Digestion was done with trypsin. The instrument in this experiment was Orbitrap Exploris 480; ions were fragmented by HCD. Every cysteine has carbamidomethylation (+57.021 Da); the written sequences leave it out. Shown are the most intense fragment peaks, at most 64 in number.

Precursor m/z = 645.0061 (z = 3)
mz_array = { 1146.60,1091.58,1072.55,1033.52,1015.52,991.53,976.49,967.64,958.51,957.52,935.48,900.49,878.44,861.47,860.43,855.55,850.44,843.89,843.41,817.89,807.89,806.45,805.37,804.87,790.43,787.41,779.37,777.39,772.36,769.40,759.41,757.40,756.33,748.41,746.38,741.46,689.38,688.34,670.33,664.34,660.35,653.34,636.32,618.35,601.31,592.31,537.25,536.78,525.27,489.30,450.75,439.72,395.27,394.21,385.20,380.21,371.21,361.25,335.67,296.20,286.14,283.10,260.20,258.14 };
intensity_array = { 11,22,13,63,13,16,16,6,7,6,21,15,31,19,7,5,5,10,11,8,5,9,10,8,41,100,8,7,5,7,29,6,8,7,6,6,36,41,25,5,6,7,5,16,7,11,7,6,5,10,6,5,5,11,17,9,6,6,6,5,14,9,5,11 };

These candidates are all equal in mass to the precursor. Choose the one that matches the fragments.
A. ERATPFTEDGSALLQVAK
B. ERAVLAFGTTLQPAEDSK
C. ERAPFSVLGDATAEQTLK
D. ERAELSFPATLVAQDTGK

C, sequence ERAPFSVLGDATAEQTLK. Number of matched b and y ions: 1 for A, 1 for B, 19 for C and 1 for D.

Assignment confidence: 0.99
Interpreted peaks: 260.20 = y2; 286.14 = int LGD; 335.67 = b6-H2O++; 361.25 = y3; 385.20 = b7-H2O++; 394.21 = b7++; 450.75 = b8++; 489.30 = y4; 536.78 = b10++; 601.31 = b5; 618.35 = y5; 660.35 = a6; 670.33 = b6-H2O; 688.34 = b6; 689.38 = y6; 759.41 = a7; 769.40 = b7-H2O; 787.41 = b7; 790.43 = y7; 861.47 = y8; 900.49 = b8; 957.52 = b9; 976.49 = y9; 1015.52 = y10-H2O; 1033.52 = y10; 1072.55 = b10; 1146.60 = y11